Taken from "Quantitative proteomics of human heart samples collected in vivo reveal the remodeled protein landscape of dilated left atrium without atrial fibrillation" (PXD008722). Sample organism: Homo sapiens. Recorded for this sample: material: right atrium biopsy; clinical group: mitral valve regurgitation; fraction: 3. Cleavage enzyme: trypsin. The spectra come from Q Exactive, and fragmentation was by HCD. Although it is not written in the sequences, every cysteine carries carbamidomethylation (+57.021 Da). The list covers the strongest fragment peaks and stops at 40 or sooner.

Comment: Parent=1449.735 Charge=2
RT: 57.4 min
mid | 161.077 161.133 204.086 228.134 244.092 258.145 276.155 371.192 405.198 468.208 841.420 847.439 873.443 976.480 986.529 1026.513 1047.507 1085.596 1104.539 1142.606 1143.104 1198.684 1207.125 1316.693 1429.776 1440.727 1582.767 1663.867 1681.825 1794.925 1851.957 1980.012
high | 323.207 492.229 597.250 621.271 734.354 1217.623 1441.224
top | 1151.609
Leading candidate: (pyro)-QELNEPPKQSTSFLVLQEILESEEK, probability 99%
Chemical formula: C128H204N30O46 | Theoretical neutral mass: 2897.4546 Da | Bond coverage: 16 of 24 | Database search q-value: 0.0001 | Taxon: Homo sapiens | Observed mass: 2897.455 Da
Interpreted peaks:
ion	m/z
internal LN	228.13
internal NE	244.09
y2-H2O	258.15
y2	276.16
internal PPK	323.21
internal LQE	371.19
y3	405.20
b4	468.21
y4	492.23
b5	597.25
y5	621.27
y6	734.35
b15²⁺	841.42
y7	847.44
y8	976.48
b18²⁺	1026.51
b9	1047.51
y9	1104.54
y20-H2O²⁺	1142.61
y20-NH3²⁺	1143.10
y20²⁺	1151.61
y21-H2O²⁺	1207.13
y10	1217.62
y11	1316.69
y12	1429.78
parent-H2O²⁺	1440.73
parent-NH3²⁺	1441.22
b14	1582.77
y14	1663.87
b15	1681.83
b16	1794.93
y16	1851.96
y17	1980.01